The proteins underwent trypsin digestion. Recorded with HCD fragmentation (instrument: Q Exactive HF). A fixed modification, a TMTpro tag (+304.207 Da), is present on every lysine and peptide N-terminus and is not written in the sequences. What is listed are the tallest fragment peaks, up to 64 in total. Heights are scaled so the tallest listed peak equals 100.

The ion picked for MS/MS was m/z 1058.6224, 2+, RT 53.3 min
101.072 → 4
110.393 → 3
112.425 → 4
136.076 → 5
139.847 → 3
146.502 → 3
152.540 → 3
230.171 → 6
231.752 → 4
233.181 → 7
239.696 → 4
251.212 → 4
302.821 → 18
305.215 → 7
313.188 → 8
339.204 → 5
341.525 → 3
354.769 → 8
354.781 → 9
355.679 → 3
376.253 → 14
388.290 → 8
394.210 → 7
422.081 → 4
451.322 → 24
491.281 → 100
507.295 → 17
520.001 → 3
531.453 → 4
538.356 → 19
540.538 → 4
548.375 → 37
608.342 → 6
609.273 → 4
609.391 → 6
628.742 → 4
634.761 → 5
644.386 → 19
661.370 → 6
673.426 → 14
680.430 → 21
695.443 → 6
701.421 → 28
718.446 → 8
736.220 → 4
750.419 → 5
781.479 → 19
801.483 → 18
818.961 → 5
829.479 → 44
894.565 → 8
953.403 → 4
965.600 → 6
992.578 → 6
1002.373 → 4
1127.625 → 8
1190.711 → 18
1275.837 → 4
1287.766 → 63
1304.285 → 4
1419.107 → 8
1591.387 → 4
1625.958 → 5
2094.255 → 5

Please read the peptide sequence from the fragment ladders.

Precursor record: m/z 1058.6224 | charge 2+ | neutral mass 2115.230 Da.

y series, reading in from the C-terminus, initial value water plus a proton (19.018):
y1 451.322: +432.304 = K(+304.21)
y2 538.356: +87.034 = S
y3 609.391: +71.035 = A
y4 680.430: +71.039 = A
y5 781.479: +101.049 = T
y6 894.565: +113.086 = L/I
y7 965.600: +71.035 = A
y9 1190.711: +225.111 = a mass that would fit P + Q
y10 1287.766: +97.055 = P
y ion 1625.958: +338.192 = a gap that this step does not resolve
End of the y ladder to MH+: 490.28 = a mass that would fit W, or A + D, or E + G, after taking off the terminal +304.21

In the b series, reading runs from the N-terminus and begins at a proton (1.007):
b1 376.253: +375.246 = A with the terminal +304.21
b2 491.281: +115.028 = D
b4 701.421: +210.140 = a mass that would fit L/I + P
b5 829.479: +128.058 = Q

Partial sequence: AD<gap 210.140>QP<gap 225.111>ALTAASK. Leu and Ile weigh the same, so both are written L.

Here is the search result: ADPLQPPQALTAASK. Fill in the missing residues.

- PL: calculated 210.137, observed 210.140
- PQ: calculated 225.111, observed 225.111
Calculated mass 2115.218 Da; observed 2115.230 Da.

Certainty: confident, 99%
Fragment ions: Q immonium (101.072), tag ion (305.215), QAL internal (313.188), PLQ internal (339.204), b1 (376.253), PPQA internal (394.210), y1 (451.322), b2 (491.281), PPQAL internal (507.295), y2 (538.356), PPQALT internal (608.342), y3 (609.391), y10++ (644.386), PLQPPQ internal (661.370), a4 (673.426), y4 (680.430), b4 (701.421), y5 (781.479), a5 (801.483), b5 (829.479), y6 (894.565), y7 (965.600), y9 (1190.711), y10 (1287.766), y13 (1625.958)